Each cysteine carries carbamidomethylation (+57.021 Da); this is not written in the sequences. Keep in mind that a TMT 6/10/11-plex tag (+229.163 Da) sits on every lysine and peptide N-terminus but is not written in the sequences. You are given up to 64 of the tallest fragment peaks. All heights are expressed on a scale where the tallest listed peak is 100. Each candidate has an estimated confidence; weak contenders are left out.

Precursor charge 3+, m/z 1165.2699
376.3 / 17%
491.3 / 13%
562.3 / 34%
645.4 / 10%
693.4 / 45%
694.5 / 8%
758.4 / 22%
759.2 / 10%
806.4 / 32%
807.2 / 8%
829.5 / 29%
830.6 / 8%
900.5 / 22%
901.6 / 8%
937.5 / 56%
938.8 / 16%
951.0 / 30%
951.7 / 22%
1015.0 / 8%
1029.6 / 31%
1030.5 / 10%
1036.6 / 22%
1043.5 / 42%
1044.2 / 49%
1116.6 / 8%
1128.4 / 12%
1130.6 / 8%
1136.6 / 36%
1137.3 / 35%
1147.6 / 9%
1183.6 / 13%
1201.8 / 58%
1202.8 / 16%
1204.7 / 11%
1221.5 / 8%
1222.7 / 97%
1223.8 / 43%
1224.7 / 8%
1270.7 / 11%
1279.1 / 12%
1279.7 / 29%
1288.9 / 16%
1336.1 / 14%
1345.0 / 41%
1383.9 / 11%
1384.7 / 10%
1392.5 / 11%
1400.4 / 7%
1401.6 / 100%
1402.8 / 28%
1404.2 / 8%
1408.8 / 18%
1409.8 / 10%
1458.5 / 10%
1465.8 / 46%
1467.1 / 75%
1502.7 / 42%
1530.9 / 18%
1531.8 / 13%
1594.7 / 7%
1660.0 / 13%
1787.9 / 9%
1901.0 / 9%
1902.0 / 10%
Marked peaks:
- y1 +K, 376.3
- y2 +D, 491.3
- y3 +A, 562.3
- y4 +M, 693.4
- y5 +L, 806.4
- y6 +M, 937.5
- y7 +V, 1036.6
- y9 +GE, 1222.7
- y10 +W, 1408.8
- y11 +G, 1465.8
- b4, 645.4
- b5 +L, 758.4
- b6 +A, 829.5
- b7 +A, 900.5
- b8 +E, 1029.6
- b9 +T, 1130.6
- b10 +A, 1201.8
- b13 +SLE, 1530.9
- b14 +E, 1660.0
- b15 +Q, 1787.9
- b16 +L, 1901.0
- b16²⁺, 951.0
- b17²⁺ +Q, 1015.0
- b18²⁺ +G, 1043.5
- b19²⁺ +W, 1136.6
- b22²⁺ +GEV, 1279.1
- b23²⁺ +M, 1345.0
- b24²⁺ +L, 1401.6
- b25²⁺ +M, 1467.1
- b26²⁺ +A, 1502.7
- y9-H2O, 1204.7
- b10-H2O, 1183.6
- b12-H2O, 1383.9
- b24-H2O²⁺, 1392.5
- y21-H2O²⁺ or b11, 1288.9
- b23-H2O²⁺ or b23-NH3²⁺, 1336.1
- y4+i, 694.5
- b7+i, 901.6
- b8+i, 1030.5
- b10+i, 1202.8
- y9+i, 1223.8
- y10+i, 1409.8
- b13+i, 1531.8
- b16+i, 1902.0
Ranked matches: {"STNLLAAETASLEEQLQGWGEVMLMADK": "almost certain, 99%"}
Modified residues: only the fixed ones | Error: -0.2 ppm | Explained intensity: 80% | Bonds covered: 21 of 27 | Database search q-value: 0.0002 | Taxon: Homo sapiens | Observed mass: 3492.788 Da | Residues the ladder does not order: S1-L4, S11-E13, G20-E21

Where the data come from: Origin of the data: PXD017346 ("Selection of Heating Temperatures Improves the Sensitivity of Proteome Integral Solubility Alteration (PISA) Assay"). The specimen is from Homo sapiens. Sample conditions: material: cell line lysate. Protein digestion was performed with trypsin. Instrument used: Orbitrap Fusion. Fragmentation used: CID. Fragment masses are of low resolution, good to about 0.5 m/z.